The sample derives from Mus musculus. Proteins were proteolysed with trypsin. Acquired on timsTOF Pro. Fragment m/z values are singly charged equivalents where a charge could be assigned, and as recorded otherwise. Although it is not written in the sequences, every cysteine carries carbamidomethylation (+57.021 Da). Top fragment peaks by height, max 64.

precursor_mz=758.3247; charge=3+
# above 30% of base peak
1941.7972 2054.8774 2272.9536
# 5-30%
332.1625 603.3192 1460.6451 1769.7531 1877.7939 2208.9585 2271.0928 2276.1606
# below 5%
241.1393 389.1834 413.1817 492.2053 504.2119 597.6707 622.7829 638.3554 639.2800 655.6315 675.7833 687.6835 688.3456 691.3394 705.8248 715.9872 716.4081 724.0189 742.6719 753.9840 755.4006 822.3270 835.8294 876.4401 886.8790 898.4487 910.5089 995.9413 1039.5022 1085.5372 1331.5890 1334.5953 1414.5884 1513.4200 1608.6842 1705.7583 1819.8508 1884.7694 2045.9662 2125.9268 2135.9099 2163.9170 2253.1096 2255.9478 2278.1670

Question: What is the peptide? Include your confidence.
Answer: M[+15.9949]ALGDYM[+15.9949]GASCHACIGGTNVR
ID confidence: 99%
Runners-up: none

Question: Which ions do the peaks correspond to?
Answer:
- 603.32: y6
- 716.41: y7 +I
- 876.44: y8 +C
- 622.78: y11^2 +CHA
- 1331.59: y12 +S
- 1769.75: y16
- 1884.77: y17 +D
- 1941.80: y18 +G
- 2054.88: y19 +L
- 2125.93: y20 +A
- 332.16: b3 +M[+15.9949]AL
- 389.18: b4 +G
- 504.21: b5 +D
- 835.83: b15^2
- 1705.76: y16-64
- 1877.79: y18-64
- 2272.95: precursor

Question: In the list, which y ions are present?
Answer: y6, y7, y8, y11, y12, y16, y17, y18, y19 and y20.